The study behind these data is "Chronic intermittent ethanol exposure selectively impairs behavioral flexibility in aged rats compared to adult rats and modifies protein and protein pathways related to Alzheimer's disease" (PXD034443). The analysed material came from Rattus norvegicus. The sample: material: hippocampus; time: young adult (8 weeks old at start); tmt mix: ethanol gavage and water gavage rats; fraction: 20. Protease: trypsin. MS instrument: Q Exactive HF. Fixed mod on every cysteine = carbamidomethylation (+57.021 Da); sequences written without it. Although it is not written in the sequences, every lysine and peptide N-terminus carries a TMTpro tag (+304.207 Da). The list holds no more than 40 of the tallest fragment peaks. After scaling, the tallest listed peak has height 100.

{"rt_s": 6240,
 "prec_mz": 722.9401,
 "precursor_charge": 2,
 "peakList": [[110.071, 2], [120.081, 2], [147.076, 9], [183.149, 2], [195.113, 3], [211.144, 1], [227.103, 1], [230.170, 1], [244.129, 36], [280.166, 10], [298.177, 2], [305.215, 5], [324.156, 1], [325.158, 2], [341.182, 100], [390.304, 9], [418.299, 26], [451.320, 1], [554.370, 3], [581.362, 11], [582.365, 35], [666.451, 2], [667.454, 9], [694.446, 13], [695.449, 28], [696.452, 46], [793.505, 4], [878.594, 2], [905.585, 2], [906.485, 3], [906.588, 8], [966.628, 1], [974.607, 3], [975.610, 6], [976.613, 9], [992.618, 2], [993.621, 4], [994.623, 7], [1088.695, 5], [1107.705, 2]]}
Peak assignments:
147.076: y1 +Q
244.129: y2 +P
341.182: y3 +P
418.299: b1 +I
581.362: b2 +Y
694.446: b3 +L
227.103: y2-NH3
324.156: y3-NH3
390.304: a1
666.451: a3
183.149: internal-LP-CO
195.113: internal-PP
211.144: internal-LP
280.166: internal-PLS-H2O
298.177: internal-PLS
305.215: intact tag
Likeliest peptide: IYLPLSLPPQ
Probability correct: 98%
Theoretical neutral mass: 1443.8662 Da | Precursor mass error: -0.4 ppm | Intensity explained: 55% | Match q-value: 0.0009 | Measured neutral mass: 1443.866 Da